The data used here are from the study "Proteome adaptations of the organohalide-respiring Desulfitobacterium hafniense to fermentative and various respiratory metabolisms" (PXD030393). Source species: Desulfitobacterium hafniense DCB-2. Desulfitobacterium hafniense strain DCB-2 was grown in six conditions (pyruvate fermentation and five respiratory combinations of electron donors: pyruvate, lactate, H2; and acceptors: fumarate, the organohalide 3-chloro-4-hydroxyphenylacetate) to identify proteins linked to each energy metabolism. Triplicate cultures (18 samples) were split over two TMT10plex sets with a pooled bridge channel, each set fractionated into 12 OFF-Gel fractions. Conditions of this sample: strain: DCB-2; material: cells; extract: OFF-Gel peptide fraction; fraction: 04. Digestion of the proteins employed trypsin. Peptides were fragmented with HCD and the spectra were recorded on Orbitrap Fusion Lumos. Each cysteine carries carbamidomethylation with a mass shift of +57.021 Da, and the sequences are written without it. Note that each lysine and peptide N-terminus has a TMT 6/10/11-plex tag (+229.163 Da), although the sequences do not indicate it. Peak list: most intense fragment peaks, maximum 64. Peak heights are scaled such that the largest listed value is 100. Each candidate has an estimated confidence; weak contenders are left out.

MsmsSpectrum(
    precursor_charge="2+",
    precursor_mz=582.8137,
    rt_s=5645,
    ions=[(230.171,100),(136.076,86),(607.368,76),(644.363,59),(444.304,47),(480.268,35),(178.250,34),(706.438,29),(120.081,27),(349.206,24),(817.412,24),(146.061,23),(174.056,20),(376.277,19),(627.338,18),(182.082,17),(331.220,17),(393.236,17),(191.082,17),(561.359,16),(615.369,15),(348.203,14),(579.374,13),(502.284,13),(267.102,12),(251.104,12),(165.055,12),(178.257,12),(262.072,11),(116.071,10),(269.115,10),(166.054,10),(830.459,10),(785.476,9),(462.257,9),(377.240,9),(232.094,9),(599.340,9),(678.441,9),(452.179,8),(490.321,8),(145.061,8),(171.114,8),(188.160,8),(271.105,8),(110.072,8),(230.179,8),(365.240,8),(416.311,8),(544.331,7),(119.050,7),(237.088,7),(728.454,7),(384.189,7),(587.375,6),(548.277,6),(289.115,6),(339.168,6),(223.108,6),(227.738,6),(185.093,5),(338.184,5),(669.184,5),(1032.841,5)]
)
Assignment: TIYVYNY - fairly confident
Modifications: only the fixed ones
Formula: C54[13C]4H82N9[15N]O15
Bond coverage: 5 of 6
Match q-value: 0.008
Protein match: Putative amidase domain-containing protein (Dhaf_2504, B8FUB8)
Precursor neutral mass: 1163.613 Da
Order taken from the database: Y5-N6
Annotation: immonium Y = 136.076, y1 = 182.082, intact tag = 230.171, b1 = 331.220, a2 = 416.311, b2 = 444.304, a3 = 579.374, b3 = 607.368, a4 = 678.441, b4 = 706.438